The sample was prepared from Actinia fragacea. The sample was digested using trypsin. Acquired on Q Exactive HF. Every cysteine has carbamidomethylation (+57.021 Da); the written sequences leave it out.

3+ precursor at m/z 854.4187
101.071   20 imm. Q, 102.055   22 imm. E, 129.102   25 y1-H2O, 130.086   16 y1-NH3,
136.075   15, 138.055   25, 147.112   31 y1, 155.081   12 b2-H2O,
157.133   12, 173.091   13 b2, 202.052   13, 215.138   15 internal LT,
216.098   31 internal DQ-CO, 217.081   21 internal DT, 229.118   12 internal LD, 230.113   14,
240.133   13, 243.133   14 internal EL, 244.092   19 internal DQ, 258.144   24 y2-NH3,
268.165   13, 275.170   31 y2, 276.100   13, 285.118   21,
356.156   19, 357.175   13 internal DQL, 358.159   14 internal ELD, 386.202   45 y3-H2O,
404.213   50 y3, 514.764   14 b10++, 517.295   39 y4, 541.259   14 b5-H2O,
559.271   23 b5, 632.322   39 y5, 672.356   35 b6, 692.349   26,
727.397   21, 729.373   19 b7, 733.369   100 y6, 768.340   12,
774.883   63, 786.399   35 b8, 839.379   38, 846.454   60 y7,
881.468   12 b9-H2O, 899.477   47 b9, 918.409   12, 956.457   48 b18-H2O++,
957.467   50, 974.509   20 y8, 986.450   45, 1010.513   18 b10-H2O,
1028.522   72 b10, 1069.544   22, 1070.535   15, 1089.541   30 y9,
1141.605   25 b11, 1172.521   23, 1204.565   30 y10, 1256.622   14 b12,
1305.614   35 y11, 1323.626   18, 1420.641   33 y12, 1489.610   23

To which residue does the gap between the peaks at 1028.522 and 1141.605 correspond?
The residue matching the gap of 113.083 is leucine or isoleucine (L/I), residue mass 113.084.

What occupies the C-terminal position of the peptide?
Lysine, symbol K.

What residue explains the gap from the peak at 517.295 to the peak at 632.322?
Peak-to-peak difference 115.027; matches asparagine (N) with deamidation, residue mass 115.027.

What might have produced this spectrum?
1. ATEKELGGLELDTDDQLTN[Deamidated]IEQK	0.99

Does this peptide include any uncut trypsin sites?
Yes; the enzyme missed 1, after K4.